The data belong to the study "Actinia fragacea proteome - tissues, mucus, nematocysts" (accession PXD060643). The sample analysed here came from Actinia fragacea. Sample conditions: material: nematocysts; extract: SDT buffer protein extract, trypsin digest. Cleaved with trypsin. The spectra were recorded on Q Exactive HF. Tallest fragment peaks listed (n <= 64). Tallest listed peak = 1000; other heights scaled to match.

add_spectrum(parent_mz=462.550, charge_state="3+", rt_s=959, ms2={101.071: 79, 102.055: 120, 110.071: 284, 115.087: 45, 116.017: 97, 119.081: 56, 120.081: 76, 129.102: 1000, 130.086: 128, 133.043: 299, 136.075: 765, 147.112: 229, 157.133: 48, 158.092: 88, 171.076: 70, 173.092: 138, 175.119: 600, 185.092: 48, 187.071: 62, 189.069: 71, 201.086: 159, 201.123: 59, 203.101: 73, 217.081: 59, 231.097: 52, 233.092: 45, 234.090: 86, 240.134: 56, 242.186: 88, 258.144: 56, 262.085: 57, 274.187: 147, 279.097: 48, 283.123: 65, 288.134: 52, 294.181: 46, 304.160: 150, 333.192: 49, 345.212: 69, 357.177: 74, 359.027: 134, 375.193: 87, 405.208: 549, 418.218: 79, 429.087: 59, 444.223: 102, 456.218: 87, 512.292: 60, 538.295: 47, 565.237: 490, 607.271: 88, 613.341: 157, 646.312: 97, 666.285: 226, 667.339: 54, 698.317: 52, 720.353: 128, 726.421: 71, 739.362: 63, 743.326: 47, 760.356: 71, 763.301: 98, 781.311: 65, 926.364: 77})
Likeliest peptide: LKAEYDTC(cam)TER (prob. 98%)
Formula: C57H92N16O22S
Share of listed intensity explained: 43%
Source protein: Cytochrome b-c1 complex subunit 6, mitochondrial-like (LOC116295505, A0A6P8HS37)
Stretches of unproven order: L1-K2, A3-Y5
Assignments: 136.075 imm(Y), 175.119 y(1), 405.208 y(3), 565.237 y(4), 133.043 imm(C(cam)), 666.285 y(5), 304.160 y(2), 720.353 b(6), 102.055 imm(E), 763.301 y(6)-18, 242.186 b(2), 158.092 y(1)-17, 926.364 y(7)-18, 781.311 y(6), 283.123 y(4)^2